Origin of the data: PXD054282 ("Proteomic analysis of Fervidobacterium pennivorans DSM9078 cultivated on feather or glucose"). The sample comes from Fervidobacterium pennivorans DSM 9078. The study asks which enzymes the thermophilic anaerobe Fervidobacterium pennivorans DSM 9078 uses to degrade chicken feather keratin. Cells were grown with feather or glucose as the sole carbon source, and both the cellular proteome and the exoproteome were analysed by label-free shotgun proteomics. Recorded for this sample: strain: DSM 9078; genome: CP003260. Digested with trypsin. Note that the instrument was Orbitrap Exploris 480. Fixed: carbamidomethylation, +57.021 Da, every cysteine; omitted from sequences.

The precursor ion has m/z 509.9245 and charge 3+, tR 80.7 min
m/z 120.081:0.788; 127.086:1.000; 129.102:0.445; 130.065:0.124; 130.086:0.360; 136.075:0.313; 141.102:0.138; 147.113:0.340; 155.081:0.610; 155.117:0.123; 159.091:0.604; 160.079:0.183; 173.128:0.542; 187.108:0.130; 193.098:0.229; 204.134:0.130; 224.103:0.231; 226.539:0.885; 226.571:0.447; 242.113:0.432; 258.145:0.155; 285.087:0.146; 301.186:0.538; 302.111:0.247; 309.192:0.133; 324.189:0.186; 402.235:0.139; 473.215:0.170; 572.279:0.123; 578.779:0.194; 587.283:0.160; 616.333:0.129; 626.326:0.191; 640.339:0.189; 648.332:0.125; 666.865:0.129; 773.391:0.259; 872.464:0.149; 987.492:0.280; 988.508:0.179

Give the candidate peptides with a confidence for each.
GPSIWDVFSHTPGK (very strong)

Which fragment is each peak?
120.081 -> immonium F, 127.086 -> a2, 129.102 -> y1-H2O, 130.086 -> y1-NH3, 147.113 -> y1, 155.081 -> b2, 159.091 -> immonium W, 187.108 -> y2-NH3, 204.134 -> y2, 224.103 -> b3-H2O, 242.113 -> b3, 301.186 -> y3, 302.111 -> internal-WD, 402.235 -> y4, 473.215 -> internal-FSHT, 578.779 -> y10-NH3++, 587.283 -> y10++, 626.326 -> y6, 773.391 -> y7, 872.464 -> y8, 987.492 -> y9

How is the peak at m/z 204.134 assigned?
m/z 204.134 corresponds to y2, i.e. the last 2 residues (GK), charge 1+.

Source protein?
Beta-glucosidase (Ferpe_0040, H9U9K9), residues 32 to 45.